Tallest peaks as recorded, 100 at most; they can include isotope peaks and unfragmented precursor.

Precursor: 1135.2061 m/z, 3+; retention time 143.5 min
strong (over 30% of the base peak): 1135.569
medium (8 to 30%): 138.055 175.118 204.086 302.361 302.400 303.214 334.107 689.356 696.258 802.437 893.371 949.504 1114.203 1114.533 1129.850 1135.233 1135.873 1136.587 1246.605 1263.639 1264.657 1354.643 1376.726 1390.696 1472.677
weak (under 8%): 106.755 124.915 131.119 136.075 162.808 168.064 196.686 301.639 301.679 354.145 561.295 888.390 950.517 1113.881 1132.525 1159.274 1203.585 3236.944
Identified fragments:
  175.118 y1
  303.214 y2
  561.295 y4
  689.356 y5
  802.437 y6
  949.504 y7
  1263.639 y9
  1376.726 y10
  1246.605 y20++
  1354.643 y22++
  334.107 b3
  696.258 b6
  893.371 b16++
  136.075 imm Y
  950.517 y7 isotope
  1264.657 y9 isotope
Peptide call: DAM[+15.9949]QYASESKDTELAEELLQWFLQEEKR, probable
PTMs: oxidation on M3 | Formula: C148H227N37O53S | Mass error: +1.1 ppm | Explained intensity: 37% | Backbone bonds with an ion: 12 of 27 | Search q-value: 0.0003 | Precursor neutral mass: 3402.596 Da

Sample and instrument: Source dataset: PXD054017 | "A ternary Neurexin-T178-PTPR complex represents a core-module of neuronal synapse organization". Species in the dataset: Mus musculus and Rattus norvegicus. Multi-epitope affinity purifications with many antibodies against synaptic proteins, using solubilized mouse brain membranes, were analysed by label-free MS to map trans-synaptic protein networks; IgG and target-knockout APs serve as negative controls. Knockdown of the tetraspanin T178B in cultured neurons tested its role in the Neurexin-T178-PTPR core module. Sample details: material: brain membrane fraction; treatment: none (input membranes); method: Q Exactive HF-X, HCD top25. Enzyme used for proteolysis: trypsin. Ions fragmented via HCD.